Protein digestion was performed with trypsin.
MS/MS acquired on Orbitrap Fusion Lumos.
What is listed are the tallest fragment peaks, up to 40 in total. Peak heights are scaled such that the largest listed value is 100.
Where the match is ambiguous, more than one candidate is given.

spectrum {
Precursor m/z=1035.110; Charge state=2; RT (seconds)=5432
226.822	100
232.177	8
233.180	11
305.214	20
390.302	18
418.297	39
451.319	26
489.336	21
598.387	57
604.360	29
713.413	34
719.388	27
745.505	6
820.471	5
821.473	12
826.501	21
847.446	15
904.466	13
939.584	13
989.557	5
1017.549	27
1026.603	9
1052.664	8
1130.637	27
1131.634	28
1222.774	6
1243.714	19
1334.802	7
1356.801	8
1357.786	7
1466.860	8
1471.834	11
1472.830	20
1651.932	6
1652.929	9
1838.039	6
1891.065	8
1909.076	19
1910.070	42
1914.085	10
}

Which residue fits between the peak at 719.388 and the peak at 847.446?
Spacing 128.058 -> glutamine (Q), residue mass 128.059.

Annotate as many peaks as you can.
451.319 y1+, 598.387 y2+, 713.413 y3+, 826.501 y4+, 939.584 y5+, 1052.664 y6+, 1222.774 y8+, 1651.932 y12+, 418.297 b1+, 489.336 b2+, 604.360 b3+, 719.388 b4+, 847.446 b5+, 904.466 b6+, 1017.549 b7+, 1130.637 b8+, 1243.714 b9+, 1356.801 b10+, 1471.834 b11+, 390.302 a1+, 989.557 a7+, 1026.603 p-NH3++, 305.214 whole tag, 1131.634 b8+ iso1, 1472.830 b11+ iso1, 1652.929 y12+ iso1

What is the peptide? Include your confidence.
1. [TMTpro]-IADDQGLLLLDFK[TMTpro] - 99%

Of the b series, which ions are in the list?
b1, b2, b3, b4, b5, b6, b7, b8, b9, b10 and b11.

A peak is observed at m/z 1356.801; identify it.
The peak at m/z 1356.801 belongs to b10+, i.e. the first 10 residues (IADDQGLLLL), charge 1+.